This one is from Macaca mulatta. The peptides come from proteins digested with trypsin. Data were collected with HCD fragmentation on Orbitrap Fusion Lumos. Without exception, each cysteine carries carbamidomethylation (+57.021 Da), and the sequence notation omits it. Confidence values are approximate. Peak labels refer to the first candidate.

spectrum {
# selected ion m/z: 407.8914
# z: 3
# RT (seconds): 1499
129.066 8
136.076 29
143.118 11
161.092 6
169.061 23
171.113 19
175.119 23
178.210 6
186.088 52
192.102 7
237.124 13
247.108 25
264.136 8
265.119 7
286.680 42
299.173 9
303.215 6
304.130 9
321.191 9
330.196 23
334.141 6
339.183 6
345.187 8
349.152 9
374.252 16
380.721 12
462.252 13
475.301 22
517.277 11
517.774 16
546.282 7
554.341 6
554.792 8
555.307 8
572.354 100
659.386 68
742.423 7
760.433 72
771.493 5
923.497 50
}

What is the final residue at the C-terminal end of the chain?
R (arginine).

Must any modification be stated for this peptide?
The answer is no.

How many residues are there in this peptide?
Residues: 11.

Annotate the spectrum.
175.119: y1 +R, 303.215: y2 +K, 374.252: y3 +A, 475.301: y4 +T, 572.354: y5 +P, 286.680: y5(2+), 659.386: y6 +S, 330.196: y6(2+), 760.433: y7 +T, 380.721: y7(2+), 923.497: y8 +Y, 462.252: y8(2+), 554.792: y10(2+) +GQ, 171.113: b2 +LG, 299.173: b3 +Q, 554.341: y5-18, 321.191: y6-18(2+), 742.423: y7-18, 517.277: y9-18(2+), 517.774: y9-17(2+), 546.282: y10-17(2+), 143.118: a2, 186.088: int GQ, 237.124: int YT-28, 247.108: int YT-18, 265.119: int YT, 349.152: int GQY, 136.076: Y immonium

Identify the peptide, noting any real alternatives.
LGQYTSPTAKR
Probability: 99%

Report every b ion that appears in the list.
b2 and b3.